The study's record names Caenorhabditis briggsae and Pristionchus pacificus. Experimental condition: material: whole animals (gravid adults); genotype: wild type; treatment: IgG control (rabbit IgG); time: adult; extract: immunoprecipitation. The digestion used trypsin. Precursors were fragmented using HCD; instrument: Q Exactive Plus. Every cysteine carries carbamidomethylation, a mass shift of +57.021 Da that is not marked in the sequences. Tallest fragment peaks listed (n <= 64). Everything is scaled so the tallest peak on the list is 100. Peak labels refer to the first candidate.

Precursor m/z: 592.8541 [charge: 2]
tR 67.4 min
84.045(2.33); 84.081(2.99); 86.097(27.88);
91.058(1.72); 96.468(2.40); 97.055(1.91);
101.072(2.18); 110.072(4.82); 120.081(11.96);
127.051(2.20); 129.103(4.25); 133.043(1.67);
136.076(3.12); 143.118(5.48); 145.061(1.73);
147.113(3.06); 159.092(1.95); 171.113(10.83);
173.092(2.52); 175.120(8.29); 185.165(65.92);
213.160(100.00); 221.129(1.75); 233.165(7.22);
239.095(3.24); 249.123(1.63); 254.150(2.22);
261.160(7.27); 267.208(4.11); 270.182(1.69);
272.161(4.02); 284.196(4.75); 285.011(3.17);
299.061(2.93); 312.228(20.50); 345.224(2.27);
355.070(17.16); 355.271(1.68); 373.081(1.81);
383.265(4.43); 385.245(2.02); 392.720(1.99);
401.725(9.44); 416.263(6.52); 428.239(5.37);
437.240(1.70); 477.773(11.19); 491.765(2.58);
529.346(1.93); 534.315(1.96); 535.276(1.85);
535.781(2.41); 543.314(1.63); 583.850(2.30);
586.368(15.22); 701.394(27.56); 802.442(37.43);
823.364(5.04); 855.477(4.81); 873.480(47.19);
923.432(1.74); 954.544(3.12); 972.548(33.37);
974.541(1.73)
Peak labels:
* 213.160 = b2
* 185.165 = a2
* 873.480 = y9
* 802.442 = y8
* 972.548 = y10
* 86.097 = L/I immonium
* 701.394 = y7
* 312.228 = b3
* 586.368 = y6
* 477.773 = y10-H2O²⁺
* 171.113 = int VA
* 401.725 = y8²⁺
* 175.120 = y1
* 416.263 = y4
* 143.118 = int VA-CO
* 428.239 = y9-H2O²⁺
* 855.477 = y9-H2O
* 284.196 = int LVA
* 383.265 = b4
* 272.161 = int VAT
* 954.544 = y10-H2O
* 173.092 = int AT
* 583.850 = precursor-H2O²⁺
* 345.224 = y3
* 254.150 = int VAT-H2O
* 385.245 = int LVAT
* 392.720 = y8-H2O²⁺
* 534.315 = y11-H2O²⁺
* 529.346 = y5
* 437.240 = y9²⁺
* 355.271 = a4
* 543.314 = y11²⁺
Best candidate: VLVATN[Deamidated]GIAAVR (99%)
Modified residues: deamidation on N6
Formula: C52H93N15O16
Precursor error: +1.0 ppm
Intensity explained: 80%
Protein: Acetyl-CoA carboxylase (WBGene00095227, A0A2A6CU41)
Organism: Pristionchus pacificus
Measured neutral mass: 1183.694 Da